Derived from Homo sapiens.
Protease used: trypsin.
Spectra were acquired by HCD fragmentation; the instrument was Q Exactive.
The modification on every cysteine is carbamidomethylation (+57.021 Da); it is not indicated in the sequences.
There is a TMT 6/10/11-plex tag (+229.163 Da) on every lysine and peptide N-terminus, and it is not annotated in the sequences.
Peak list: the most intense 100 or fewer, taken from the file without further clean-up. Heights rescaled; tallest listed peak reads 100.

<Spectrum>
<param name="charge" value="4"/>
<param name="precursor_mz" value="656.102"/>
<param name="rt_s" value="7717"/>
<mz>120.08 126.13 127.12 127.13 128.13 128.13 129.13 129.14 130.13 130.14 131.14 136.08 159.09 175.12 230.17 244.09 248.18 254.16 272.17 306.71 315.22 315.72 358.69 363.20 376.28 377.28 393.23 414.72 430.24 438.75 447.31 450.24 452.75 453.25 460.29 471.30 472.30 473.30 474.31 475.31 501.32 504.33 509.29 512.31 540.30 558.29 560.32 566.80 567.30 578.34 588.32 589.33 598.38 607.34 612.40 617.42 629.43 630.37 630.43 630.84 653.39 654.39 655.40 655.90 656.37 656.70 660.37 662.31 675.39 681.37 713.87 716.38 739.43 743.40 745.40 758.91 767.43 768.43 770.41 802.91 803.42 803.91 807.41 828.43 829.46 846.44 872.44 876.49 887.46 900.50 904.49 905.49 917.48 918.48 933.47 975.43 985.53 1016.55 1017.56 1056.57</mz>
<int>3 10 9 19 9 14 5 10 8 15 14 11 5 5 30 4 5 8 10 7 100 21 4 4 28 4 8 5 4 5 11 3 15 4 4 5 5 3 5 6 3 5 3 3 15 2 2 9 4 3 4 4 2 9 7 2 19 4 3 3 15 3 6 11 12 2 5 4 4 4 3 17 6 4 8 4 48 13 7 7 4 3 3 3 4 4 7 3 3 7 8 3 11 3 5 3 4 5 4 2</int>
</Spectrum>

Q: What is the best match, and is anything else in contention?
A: YFLNHIDQTTTWQDPRK
Estimated confidence: very strong, 99%
Lower-ranked matches: none

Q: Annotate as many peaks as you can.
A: 376.28 [y1+]; 629.43 [y3+]; 315.22 [y3++]; 681.37 [y9++]; 745.40 [y10++]; 802.91 [y11++]; 393.23 [b1+]; 540.30 [b2+]; 653.39 [b3+]; 767.43 [b4+]; 904.49 [b5+]; 452.75 [b5++]; 509.29 [b6++]; 566.80 [b7++]; 612.40 [y3-NH3+]; 306.71 [y3-NH3++]; 887.46 [b5-NH3+]; 558.29 [b7-NH3++]; 512.31 [a2+]; 739.43 [a4+]; 244.09 [int DQ]; 254.16 [int PR]; 120.08 [Imm-F]; 136.08 [Imm-Y]; 159.09 [Imm-W]; 230.17 [cleaved tag]; 126.13 [tag reporter]; 127.12 [tag reporter]; 127.13 [tag reporter]; 128.13 [tag reporter]; 128.13 [tag reporter]; 129.13 [tag reporter]; 129.14 [tag reporter]; 130.13 [tag reporter]; 130.14 [tag reporter]; 131.14 [tag reporter]; 315.72 [y3++ M+1]; 377.28 [y1+ M+1]; 453.25 [b5++ M+1]; 567.30 [b7++ M+1]; 630.43 [y3+ M+1]; 654.39 [b3+ M+1]; 768.43 [b4+ M+1]; 803.42 [y11++ M+1]; 803.91 [y11++ M+2]; 905.49 [b5+ M+1]